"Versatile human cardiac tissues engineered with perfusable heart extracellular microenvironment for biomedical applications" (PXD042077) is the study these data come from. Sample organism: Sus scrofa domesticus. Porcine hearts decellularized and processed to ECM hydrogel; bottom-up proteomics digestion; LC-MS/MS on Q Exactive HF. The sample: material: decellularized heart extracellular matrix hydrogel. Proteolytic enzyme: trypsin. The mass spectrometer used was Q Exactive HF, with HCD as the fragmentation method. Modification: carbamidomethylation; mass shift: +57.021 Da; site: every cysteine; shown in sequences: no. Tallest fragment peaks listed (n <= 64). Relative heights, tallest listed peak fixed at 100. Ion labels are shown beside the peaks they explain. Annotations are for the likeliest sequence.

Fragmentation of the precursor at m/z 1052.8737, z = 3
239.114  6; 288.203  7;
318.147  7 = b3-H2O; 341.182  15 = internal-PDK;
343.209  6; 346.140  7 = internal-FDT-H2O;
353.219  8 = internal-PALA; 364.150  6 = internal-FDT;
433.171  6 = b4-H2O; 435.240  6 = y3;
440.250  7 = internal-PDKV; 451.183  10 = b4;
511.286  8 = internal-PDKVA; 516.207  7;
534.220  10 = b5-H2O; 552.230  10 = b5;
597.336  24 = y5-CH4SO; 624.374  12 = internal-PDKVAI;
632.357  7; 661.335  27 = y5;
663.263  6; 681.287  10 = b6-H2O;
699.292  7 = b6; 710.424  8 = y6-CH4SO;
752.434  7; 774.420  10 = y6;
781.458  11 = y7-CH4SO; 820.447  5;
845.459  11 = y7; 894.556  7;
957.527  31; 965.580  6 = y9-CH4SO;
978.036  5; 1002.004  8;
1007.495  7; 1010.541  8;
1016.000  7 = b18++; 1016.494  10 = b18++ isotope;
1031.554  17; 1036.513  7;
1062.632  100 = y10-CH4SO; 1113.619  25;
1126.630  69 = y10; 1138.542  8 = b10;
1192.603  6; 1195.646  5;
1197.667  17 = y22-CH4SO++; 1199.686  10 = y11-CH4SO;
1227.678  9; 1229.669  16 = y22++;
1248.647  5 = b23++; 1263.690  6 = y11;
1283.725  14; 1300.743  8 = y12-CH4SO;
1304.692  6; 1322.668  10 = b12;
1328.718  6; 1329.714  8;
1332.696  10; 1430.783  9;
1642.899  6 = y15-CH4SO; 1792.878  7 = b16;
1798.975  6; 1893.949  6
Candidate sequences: {"TSFDTFPDKVAIQLNDTHPALAIPELM[Oxidation]R": 0.90}
Modified residues: oxidation on M27; Monoisotopic mass: 3155.5961 Da; Explained intensity: 67%; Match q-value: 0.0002; Precursor neutral mass: 3155.599 Da; Residues whose order the peaks leave open: T1-D4, P7-V10, A11-I12, Q13-D16, P19-L21, P24-E25, L26-R28
Further peaks fit a co-eluting peptide: VMAENEFGIGVPVETVDAVK, charge 2, m/z 1052.54; its peaks: 957.53 = y9 | 1113.62 = y11 | 1283.73 = y13 | 1430.78 = y14